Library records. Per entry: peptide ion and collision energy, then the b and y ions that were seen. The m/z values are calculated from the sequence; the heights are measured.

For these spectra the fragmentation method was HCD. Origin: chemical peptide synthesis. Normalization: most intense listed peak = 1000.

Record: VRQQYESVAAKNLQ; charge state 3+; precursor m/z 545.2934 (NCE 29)
[147.076, 220] <y1+>
[256.177, 48] <b2+>
[256.651, 46] <b4++>
[260.160, 37] <y2+>
[287.171, 8] <y5++>
[322.690, 73] <y6++>
[338.182, 86] <b5++>
[372.224, 31] <y7++>
[374.203, 48] <y3+>
[384.235, 65] <b3+>
[402.704, 97] <b6++>
[415.740, 6] <y8++>
[446.220, 148] <b7++>
[495.754, 25] <b8++>
[502.298, 225] <y4+>
[512.294, 396] <b4+>
[531.272, 22] <b9++>
[573.336, 526] <y5+>
[630.838, 10] <b11++>
[644.373, 1000] <y6+>
[675.357, 253] <b5+>
[687.860, 84] <b12++>
[743.441, 106] <y7+>
[744.402, 76] <b13++>
[804.400, 260] <b6+>
[830.473, 208] <y8+>
[891.432, 401] <b7+>
[959.516, 34] <y9+>
[990.500, 126] <b8+>
[1061.537, 30] <b9+>
[1132.575, 41] <b10+>

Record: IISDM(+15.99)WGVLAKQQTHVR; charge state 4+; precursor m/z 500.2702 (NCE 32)
[175.119, 215] <y1+>
[227.175, 218] <b2+>
[274.187, 76] <y2+>
[360.881, 19] <y9+++>
[384.709, 46] <y6++>
[411.246, 123] <y3+>
[429.234, 21] <b4+>
[448.757, 253] <y7++>
[484.275, 410] <y8++>
[512.294, 165] <y4+>
[523.949, 112] <y13+++>
[540.817, 579] <y9++>
[562.291, 47] <y14+++>
[590.352, 238] <y10++>
[618.862, 1000] <y11++>
[628.996, 24] <y16+++>
[640.353, 292] <y5+>
[711.902, 682] <y12++>
[768.411, 440] <y6+>
[785.420, 133] <y13++>
[842.933, 75] <y14++>
[886.449, 137] <y15++>
[896.506, 161] <y7+>
[967.543, 183] <y8+>
[1080.627, 78] <y9+>
[1236.717, 21] <y11+>

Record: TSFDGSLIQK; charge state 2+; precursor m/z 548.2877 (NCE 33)
[147.113, 220] <y1+>
[189.087, 366] <b2+>
[275.171, 276] <y2+>
[336.155, 17] <b3+>
[388.255, 223] <y3+>
[451.182, 40] <b4+>
[454.248, 22] <y8++>
[501.340, 85] <y4+>
[588.372, 66] <y5+>
[645.393, 596] <y6+>
[760.420, 1000] <y7+>
[907.488, 534] <y8+>
[949.463, 14] <b9+>
[994.520, 149] <y9+>

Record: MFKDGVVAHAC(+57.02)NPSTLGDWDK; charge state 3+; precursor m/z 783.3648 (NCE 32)
[147.113, 929] <y1+>
[262.140, 381] <y2+>
[279.116, 182] <b2+>
[448.219, 692] <y3+>
[493.250, 174] <b9++>
[522.238, 346] <b4+>
[620.267, 572] <y5+>
[678.328, 123] <b6+>
[733.352, 357] <y6+>
[786.349, 294] <y14++>
[834.399, 369] <y7+>
[835.883, 272] <y15++>
[848.433, 251] <b8+>
[913.928, 485] <y17++>
[921.431, 244] <y8+>
[971.442, 848] <y18++>
[1018.484, 1000] <y9+>
[1035.489, 478] <y19++>
[1056.530, 135] <b10+>
[1132.527, 349] <y10+>
[1292.558, 452] <y11+>
[1330.603, 175] <b12+>
[1363.595, 443] <y12+>
[1571.691, 163] <y14+>

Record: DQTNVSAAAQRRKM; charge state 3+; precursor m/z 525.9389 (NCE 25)
[150.058, 18] <y1+>
[244.093, 292] <b2+>
[345.140, 50] <b3+>
[430.748, 17] <y7++>
[459.183, 9] <b4+>
[466.266, 26] <y8++>
[509.782, 268] <y9++>
[558.252, 15] <b5+>
[559.317, 124] <y10++>
[616.338, 364] <y11++>
[649.832, 24] <b12++>
[666.862, 1000] <y12++>